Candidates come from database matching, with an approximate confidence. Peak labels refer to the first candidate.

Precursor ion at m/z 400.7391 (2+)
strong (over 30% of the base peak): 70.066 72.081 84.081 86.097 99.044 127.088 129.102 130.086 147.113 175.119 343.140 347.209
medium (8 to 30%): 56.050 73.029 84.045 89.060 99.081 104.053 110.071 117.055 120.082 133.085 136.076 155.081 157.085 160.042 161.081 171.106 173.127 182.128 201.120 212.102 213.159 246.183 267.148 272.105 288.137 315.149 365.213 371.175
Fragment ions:
| m/z | ion |
|---|---|
| 70.07 | a1 |
| 72.08 | V immonium |
| 84.08 | K-NH3 immonium |
| 86.10 | L/I immonium |
| 104.05 | M immonium |
| 127.09 | a2 |
| 129.10 | y1-H2O |
| 130.09 | y1-NH3 |
| 147.11 | y1 |
| 155.08 | b2 |
| 212.10 | b3 |
| 213.16 | int VL |
| 246.18 | y2 |
| 288.14 | int GMV |
| 315.15 | a4 |
| 343.14 | b4 |
Proposed peptide: (+26)-AGGMVLVK - 90%
Mods: an acetaldehyde adduct on the N-terminus
Matched intensity: 57%
Cleavages seen: 5 of 7
From protein: SRC kinase signaling inhibitor 1 (Srcin1, Q9QWI6)
Position in protein: 452-459
Residues the ladder does not order: A1-G2, V5-L6

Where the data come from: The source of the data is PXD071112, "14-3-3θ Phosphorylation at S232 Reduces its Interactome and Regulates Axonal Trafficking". Source organism: Mus musculus. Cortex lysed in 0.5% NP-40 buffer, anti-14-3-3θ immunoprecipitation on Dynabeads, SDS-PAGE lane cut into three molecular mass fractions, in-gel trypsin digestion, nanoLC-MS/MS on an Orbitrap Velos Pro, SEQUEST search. Sample details: material: cerebral cortex; genotype: 14-3-3θ S232A knock-in; sex: male; time: 3 months of age; extract: anti-14-3-3θ immunoprecipitation. Proteins were cut into peptides with trypsin. Run on LTQ Orbitrap Velos, fragmented with HCD.